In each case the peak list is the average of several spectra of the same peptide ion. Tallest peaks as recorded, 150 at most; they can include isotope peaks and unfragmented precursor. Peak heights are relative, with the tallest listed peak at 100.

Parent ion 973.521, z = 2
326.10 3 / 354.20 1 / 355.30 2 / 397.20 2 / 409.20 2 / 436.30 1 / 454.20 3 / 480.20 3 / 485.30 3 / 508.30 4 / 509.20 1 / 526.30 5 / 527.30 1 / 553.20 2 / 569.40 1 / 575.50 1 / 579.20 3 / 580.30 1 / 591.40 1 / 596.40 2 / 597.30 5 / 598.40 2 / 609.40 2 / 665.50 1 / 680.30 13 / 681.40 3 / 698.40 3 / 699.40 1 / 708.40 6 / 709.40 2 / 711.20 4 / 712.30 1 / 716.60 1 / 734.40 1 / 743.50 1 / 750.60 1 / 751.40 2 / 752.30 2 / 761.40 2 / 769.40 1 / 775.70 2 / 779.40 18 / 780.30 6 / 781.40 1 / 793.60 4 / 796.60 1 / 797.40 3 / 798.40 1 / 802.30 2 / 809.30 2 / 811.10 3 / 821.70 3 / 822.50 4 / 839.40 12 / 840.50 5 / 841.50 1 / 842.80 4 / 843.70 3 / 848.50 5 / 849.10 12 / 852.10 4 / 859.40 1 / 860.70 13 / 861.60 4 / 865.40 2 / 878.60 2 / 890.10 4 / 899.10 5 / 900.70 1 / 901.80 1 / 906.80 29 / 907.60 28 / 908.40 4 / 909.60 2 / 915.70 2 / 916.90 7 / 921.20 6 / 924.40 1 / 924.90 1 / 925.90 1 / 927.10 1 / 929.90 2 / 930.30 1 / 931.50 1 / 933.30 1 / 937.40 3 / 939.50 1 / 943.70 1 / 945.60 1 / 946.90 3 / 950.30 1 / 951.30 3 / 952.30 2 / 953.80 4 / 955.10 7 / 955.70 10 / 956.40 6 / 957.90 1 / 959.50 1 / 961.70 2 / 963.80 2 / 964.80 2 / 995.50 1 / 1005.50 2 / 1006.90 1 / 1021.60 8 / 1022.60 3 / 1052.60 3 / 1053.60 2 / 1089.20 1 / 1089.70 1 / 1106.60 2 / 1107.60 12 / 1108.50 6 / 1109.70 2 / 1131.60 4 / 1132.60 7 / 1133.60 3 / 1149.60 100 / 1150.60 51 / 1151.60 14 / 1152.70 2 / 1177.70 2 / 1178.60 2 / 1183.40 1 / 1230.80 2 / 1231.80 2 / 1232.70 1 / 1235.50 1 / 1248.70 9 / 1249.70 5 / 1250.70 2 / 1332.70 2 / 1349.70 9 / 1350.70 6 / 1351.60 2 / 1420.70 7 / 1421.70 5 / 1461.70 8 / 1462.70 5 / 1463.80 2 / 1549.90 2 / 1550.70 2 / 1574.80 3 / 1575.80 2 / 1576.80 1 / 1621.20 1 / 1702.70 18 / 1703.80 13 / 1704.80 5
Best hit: PEVAEATVPGRPGAELQPK
P(correct): 0.99
Mods: none
Theoretical neutral mass: 1945.0269 Da
Share of listed intensity explained: 53%
Species: Rattus norvegicus
Annotated peaks:
326.10 → b3
397.20 → b4
485.30 → y4
508.30 → b5-H2O
509.20 → b5-H2O isotope
526.30 → b5
527.30 → b5 isotope
579.20 → b6-H2O
580.30 → b6-H2O isotope
680.30 → b7-H2O
681.40 → b7-H2O isotope
698.40 → b7
699.40 → b7 isotope
779.40 → b8-H2O
797.40 → b8
798.40 → b8 isotope
839.40 → y8
840.50 → y8 isotope
860.70 → y17++
951.30 → b10
952.30 → b10 isotope
1052.60 → y10
1053.60 → y10 isotope
1107.60 → b11
1108.50 → b11 isotope
1131.60 → y11-H2O
1132.60 → y11-NH3
1133.60 → y11-NH3 isotope
1149.60 → y11
1150.60 → y11 isotope
1248.70 → y12
1249.70 → y12 isotope
1349.70 → y13
1350.70 → y13 isotope
1420.70 → y14
1421.70 → y14 isotope
1461.70 → b15
1462.70 → b15 isotope
1574.80 → b16
1575.80 → b16 isotope
1702.70 → b17
1703.80 → b17 isotope

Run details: Biological source: Rattus norvegicus. Fragmentation was carried out by CID. Fragment m/z values are accurate only to about 0.5.